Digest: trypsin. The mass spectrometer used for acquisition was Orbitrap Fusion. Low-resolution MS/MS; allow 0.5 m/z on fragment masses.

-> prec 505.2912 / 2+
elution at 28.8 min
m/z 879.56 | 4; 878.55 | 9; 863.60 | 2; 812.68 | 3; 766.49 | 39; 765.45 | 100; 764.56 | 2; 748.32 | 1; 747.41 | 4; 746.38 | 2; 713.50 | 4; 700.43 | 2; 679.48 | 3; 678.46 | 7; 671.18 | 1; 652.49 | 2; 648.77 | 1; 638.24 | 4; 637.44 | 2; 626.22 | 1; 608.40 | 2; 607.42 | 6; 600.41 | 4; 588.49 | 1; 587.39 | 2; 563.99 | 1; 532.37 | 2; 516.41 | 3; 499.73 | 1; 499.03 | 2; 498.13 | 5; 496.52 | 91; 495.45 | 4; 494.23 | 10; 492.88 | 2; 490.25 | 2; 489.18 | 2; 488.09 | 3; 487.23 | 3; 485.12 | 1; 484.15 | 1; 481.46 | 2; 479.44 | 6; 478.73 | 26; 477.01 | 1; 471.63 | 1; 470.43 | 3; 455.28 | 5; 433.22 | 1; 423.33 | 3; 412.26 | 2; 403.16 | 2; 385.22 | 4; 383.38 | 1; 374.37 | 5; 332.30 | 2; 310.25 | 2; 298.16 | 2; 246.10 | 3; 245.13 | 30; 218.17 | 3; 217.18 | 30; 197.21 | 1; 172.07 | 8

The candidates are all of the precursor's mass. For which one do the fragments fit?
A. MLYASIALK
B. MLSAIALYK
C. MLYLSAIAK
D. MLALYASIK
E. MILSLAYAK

Choice B (MLSAIALYK). Matches among the b and y ions: 7 for A, 15 for B, 9 for C, 5 for D and 7 for E.

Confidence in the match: 99%
Fragment ions: 217.18: a_2; 245.13: b_2; 310.25: y_2; 332.30: b_3; 385.22: b_4-H2O; 423.33: y_3; 494.23: y_4; 496.52: parent-H2O++; 516.41: b_5; 607.42: y_5; 608.40: y_5 M+1; 678.46: y_6; 679.48: y_6 M+1; 700.43: b_7; 747.41: y_7-H2O; 748.32: y_7-H2O M+1; 765.45: y_7; 766.49: y_7 M+1; 878.55: y_8; 879.56: y_8 M+1